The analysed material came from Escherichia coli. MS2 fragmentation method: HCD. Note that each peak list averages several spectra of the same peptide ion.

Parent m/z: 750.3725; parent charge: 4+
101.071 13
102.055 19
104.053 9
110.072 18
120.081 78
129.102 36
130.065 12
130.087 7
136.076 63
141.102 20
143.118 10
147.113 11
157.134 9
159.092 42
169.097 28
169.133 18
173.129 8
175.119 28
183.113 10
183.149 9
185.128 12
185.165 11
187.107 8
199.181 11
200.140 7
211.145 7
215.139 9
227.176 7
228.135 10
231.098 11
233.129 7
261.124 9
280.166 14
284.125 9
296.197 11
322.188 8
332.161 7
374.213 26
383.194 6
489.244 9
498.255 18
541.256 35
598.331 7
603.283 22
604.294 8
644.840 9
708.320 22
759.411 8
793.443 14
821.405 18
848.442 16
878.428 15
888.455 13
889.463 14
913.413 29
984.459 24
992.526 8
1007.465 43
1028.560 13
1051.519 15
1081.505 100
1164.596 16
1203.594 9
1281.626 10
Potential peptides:
1) KTAEDYLGEPVTEAVITVPAYFN(+0.98)DAQR (0.90)
Modifications: deamidation on N23
Elemental formula: C134H204N32O46
Theoretical neutral mass: 2997.4607 Da
Bonds covered: 8 of 26
Protein: Chaperone protein DnaK (dnaK, P0A6Y8)
Peak annotations:
101.071 13 immonium Q
102.055 19 immonium E
104.053 9 unassigned
110.072 18 unassigned
120.081 78 immonium F
129.102 36 unassigned
130.065 12 unassigned
130.087 7 unassigned
136.076 63 immonium Y
141.102 20 unassigned
143.118 10 unassigned
147.113 11 unassigned
157.134 9 unassigned
159.092 42 unassigned
169.097 28 unassigned
169.133 18 unassigned
173.129 8 unassigned
175.119 28 y(1)
183.113 10 unassigned
183.149 9 unassigned
185.128 12 unassigned
185.165 11 unassigned
187.107 8 unassigned
199.181 11 unassigned
200.140 7 unassigned
211.145 7 unassigned
215.139 9 unassigned
227.176 7 unassigned
228.135 10 unassigned
231.098 11 unassigned
233.129 7 unassigned
261.124 9 unassigned
280.166 14 unassigned
284.125 9 internal-GEP
296.197 11 unassigned
322.188 8 unassigned
332.161 7 internal-PAY
374.213 26 y(3)
383.194 6 internal-GEPV
489.244 9 y(4)
498.255 18 internal-PVTEA
541.256 35 unassigned
598.331 7 unassigned
603.283 22 unassigned
604.294 8 unassigned
644.840 9 unassigned
708.320 22 b(6)
759.411 8 unassigned
793.443 14 unassigned
821.405 18 b(7)
848.442 16 unassigned
878.428 15 b(8)
888.455 13 unassigned
889.463 14 unassigned
913.413 29 unassigned
984.459 24 unassigned
992.526 8 unassigned
1007.465 43 b(9)
1028.560 13 unassigned
1051.519 15 unassigned
1081.505 100 unassigned
1164.596 16 unassigned
1203.594 9 b(11)
1281.626 10 unassigned